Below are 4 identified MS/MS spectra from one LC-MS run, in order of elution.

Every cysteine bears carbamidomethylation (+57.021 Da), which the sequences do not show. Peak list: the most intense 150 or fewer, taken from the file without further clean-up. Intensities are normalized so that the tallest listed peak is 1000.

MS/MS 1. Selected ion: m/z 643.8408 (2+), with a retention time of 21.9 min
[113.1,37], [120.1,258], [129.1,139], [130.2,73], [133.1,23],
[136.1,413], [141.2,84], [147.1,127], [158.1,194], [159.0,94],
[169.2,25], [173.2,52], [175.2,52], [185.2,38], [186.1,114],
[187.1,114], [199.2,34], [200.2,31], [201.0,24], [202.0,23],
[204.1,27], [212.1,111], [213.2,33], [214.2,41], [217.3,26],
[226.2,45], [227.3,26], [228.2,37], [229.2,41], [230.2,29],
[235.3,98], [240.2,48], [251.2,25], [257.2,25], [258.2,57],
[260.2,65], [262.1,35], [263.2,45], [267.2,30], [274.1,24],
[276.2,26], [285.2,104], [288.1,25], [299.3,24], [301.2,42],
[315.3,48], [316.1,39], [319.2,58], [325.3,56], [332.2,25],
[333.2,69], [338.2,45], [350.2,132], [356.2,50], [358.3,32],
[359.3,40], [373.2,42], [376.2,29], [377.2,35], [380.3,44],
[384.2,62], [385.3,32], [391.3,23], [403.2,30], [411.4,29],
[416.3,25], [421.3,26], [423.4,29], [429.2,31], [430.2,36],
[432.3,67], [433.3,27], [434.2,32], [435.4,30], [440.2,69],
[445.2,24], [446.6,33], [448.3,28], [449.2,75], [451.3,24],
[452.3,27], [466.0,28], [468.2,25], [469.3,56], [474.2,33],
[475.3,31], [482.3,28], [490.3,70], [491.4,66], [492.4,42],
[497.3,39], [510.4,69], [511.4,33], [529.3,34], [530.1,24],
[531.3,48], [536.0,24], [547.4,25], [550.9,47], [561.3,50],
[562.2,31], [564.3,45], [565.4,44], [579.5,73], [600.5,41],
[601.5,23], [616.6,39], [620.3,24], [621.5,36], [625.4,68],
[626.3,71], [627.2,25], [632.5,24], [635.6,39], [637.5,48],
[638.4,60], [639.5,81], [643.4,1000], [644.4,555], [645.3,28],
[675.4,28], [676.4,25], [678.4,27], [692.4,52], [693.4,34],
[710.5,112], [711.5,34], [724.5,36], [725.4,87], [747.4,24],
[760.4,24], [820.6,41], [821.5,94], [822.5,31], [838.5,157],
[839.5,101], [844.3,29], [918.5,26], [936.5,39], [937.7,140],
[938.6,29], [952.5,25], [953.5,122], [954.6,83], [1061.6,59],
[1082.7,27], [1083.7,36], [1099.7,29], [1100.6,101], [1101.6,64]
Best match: GEYVQAEHILK (almost certain, 99%)
What each peak is: 136.1 imm Y, 838.5 y7, 937.7 y8, 129.1 y1-18, 350.2 b3, 147.1 y1, 187.1 b2, 710.5 y6, 839.5 y7 isotope, 1100.6 y9, 821.5 y7-17, 639.5 y5, 449.2 b4, 510.4 y4, 260.2 y2, 1101.6 y9 isotope, 469.3 y8^2+, 550.9 y9^2+, 373.2 y3, 621.5 y5-18, 711.5 y6 isotope, 822.5 y7-17 isotope, 938.6 y8 isotope, 1082.7 y9-18, 421.3 a4, 332.2 b3-18, 620.3 a6, 760.4 b7-17

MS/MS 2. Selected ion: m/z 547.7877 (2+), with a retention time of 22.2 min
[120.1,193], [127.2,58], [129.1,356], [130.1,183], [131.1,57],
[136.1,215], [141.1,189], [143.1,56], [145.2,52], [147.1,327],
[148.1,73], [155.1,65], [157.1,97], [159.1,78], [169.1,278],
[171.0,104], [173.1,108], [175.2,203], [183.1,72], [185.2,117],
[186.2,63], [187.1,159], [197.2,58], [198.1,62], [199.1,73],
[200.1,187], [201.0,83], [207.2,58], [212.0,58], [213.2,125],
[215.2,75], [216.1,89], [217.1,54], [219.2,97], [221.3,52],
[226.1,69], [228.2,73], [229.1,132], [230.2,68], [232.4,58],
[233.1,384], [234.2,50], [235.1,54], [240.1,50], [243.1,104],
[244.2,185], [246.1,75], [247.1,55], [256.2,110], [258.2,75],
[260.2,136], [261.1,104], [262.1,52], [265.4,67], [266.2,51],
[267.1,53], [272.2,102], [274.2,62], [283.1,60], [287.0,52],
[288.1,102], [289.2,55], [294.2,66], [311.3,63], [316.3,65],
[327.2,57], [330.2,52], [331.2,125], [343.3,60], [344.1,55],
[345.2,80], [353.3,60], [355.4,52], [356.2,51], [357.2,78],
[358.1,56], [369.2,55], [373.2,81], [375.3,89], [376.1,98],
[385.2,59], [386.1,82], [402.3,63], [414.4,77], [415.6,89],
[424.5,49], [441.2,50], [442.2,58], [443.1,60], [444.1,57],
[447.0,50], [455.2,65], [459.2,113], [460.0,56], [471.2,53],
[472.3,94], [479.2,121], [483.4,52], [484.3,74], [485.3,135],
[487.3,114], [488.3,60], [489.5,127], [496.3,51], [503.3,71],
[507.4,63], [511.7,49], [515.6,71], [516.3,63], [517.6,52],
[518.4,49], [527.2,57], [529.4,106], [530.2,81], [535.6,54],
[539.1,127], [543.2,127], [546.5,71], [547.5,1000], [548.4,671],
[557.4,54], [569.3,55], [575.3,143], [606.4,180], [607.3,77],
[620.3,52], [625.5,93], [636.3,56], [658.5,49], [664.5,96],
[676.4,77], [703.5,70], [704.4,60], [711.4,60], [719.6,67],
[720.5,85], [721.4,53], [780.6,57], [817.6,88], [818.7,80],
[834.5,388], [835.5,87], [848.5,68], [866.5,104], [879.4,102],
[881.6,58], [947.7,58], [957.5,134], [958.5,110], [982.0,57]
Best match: M[+15.9949]INNFQAIK (almost certain, 99%)
What each peak is: 834.5 y7, 233.1 a2, 129.1 y1-18, 147.1 y1, 120.1 imm F, 606.4 y5, 260.2 y2, 539.1 prec-18^2+, 331.2 y3, 243.1 b2-18, 375.3 b3, 720.5 y6, 357.2 b3-18, 607.3 y5 isotope, 636.3 b5

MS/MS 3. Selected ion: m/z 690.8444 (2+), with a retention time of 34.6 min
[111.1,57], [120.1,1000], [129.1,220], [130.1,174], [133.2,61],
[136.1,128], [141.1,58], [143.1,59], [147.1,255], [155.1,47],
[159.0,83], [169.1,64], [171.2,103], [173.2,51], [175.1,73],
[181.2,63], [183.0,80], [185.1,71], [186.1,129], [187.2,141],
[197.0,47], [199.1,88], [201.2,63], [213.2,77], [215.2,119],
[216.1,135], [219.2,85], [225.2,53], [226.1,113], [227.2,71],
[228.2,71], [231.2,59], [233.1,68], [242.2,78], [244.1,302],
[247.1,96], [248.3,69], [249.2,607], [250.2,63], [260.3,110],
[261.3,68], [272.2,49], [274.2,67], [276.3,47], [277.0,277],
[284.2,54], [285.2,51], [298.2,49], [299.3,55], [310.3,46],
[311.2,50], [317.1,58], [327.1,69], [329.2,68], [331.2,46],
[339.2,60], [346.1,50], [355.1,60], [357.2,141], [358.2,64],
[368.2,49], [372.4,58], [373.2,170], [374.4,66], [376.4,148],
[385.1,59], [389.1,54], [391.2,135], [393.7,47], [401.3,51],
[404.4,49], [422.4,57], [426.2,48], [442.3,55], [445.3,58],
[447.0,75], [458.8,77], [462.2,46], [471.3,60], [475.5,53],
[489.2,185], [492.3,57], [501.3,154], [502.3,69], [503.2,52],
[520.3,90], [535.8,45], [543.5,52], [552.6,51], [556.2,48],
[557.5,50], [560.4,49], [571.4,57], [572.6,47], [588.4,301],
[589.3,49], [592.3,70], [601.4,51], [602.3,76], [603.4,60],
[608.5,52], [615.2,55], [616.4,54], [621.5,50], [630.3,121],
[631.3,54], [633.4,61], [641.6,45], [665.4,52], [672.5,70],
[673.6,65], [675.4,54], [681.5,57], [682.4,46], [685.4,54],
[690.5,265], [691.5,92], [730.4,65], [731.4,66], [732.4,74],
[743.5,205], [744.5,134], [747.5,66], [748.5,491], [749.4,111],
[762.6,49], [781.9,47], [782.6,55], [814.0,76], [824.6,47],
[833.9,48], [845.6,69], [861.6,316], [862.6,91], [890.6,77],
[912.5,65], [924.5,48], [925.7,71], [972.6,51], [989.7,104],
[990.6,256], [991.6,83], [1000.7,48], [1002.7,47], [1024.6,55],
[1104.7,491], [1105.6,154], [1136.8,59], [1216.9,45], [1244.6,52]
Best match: FENELCSQLLK (almost certain, 99%)
What each peak is: 249.2 a2, 1104.7 y9, 748.5 y6, 861.6 y7, 588.4 y5, 277.0 b2, 990.6 y8, 147.1 y1, 129.1 y1-18, 373.2 y3 or b3-18, 501.3 y4, 1105.6 y9 isotope, 391.2 b3, 749.4 y6 isotope, 260.3 y2, 862.6 y7 isotope, 520.3 b4, 991.6 y8 isotope, 242.2 y2-18, 731.4 y6-17, 730.4 y6-18, 633.4 b5, 571.4 y5-17, 492.3 a4, 972.6 y8-18, 589.3 y5 isotope

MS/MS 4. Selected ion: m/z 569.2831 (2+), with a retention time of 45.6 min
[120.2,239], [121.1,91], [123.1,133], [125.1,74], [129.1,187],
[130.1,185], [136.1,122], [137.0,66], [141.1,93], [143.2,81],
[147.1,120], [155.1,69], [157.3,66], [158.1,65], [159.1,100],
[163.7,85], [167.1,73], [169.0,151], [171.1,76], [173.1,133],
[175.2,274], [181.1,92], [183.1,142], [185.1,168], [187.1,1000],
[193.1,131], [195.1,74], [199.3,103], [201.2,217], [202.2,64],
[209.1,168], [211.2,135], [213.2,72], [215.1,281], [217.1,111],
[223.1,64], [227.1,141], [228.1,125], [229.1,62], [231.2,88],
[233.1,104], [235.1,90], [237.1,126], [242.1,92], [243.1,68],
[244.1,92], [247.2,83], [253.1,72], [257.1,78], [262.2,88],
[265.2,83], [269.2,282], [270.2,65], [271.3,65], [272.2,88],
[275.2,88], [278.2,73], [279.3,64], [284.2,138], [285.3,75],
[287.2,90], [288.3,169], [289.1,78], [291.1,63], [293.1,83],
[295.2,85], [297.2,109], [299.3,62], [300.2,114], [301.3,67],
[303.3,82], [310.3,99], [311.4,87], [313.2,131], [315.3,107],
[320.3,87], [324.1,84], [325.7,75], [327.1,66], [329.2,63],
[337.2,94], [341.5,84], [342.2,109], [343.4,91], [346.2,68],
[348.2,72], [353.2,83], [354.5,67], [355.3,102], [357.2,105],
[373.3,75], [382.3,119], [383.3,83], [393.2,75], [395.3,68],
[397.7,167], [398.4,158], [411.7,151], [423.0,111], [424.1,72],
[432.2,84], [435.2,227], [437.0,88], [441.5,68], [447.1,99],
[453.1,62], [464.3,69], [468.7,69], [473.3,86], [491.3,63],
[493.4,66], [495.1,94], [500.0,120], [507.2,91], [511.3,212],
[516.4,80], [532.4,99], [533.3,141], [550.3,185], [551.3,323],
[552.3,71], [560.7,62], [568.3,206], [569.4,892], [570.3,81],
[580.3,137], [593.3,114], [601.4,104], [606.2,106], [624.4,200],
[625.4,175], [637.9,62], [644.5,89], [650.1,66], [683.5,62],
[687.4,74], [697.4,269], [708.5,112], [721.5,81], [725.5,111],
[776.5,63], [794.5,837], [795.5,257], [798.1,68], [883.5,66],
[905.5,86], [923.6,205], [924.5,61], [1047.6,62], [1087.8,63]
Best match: DVEPFDFIR (almost certain, 99%)
What each peak is: 187.1 a2, 794.5 y6, 215.1 b2, 175.2 y1, 697.4 y5, 795.5 y6 isotope, 120.2 imm F, 435.2 y3, 923.6 y7, 550.3 y4, 288.3 y2, 533.3 y4-17, 905.5 y7-18, 271.3 y2-17, 776.5 y6-18, 924.5 y7 isotope

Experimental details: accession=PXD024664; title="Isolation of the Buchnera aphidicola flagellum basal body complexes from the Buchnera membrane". Origin (species): Buchnera aphidicola str. APS (Acyrthosiphon pisum). Proteolytic enzyme: trypsin. Data were collected on Orbitrap Fusion. Fragment m/z values are accurate only to about 0.5.